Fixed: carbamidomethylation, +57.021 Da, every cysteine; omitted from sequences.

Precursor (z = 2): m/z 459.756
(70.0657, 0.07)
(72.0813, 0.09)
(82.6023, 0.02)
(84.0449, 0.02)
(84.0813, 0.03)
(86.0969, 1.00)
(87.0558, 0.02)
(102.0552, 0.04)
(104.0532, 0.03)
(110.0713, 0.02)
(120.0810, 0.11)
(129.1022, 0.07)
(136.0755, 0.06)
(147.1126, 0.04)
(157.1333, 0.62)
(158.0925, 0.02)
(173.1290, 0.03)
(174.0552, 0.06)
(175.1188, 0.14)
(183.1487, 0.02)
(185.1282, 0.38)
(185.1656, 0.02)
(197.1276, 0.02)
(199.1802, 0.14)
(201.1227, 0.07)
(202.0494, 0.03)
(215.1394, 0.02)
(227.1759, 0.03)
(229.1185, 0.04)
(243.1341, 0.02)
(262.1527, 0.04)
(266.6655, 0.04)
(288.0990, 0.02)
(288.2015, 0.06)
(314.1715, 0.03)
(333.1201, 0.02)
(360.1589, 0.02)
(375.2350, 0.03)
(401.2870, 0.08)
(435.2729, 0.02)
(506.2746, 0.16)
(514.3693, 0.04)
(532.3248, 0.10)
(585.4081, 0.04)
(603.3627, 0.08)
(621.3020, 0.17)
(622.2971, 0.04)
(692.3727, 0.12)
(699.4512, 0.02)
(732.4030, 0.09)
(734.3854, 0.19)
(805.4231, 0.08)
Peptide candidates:
  LALDMISR | high, 99%
PTMs: none
Molecular formula: C39H71N11O12S
Intensity explained: 64%
Cleavages seen: 7 of 7
Observed mass: 917.497 Da
Order not fixed by the main ion series: none
Peak annotations: 175.1188 -> y1 +R, 262.1527 -> y2 +S, 375.2350 -> y3 +I, 506.2746 -> y4 +M, 621.3020 -> y5 +D, 734.3854 -> y6 +L, 805.4231 -> y7 +A, 185.1282 -> b2 +LA, 158.0925 -> y1-NH3, 157.1333 -> a2, 173.1290 -> IS-CO internal, 201.1227 -> IS internal, 229.1185 -> LD internal, 360.1589 -> LDM internal, 86.0969 -> Imm-L/I, 104.0532 -> Imm-M
Probably mixed in: ALEAPLFR (2+, m/z 458.77): 314.1715 -> b3, 435.2729 -> y3, 532.3248 -> y4, 603.3627 -> y5, 732.4030 -> y6

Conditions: Digestion was done with trypsin.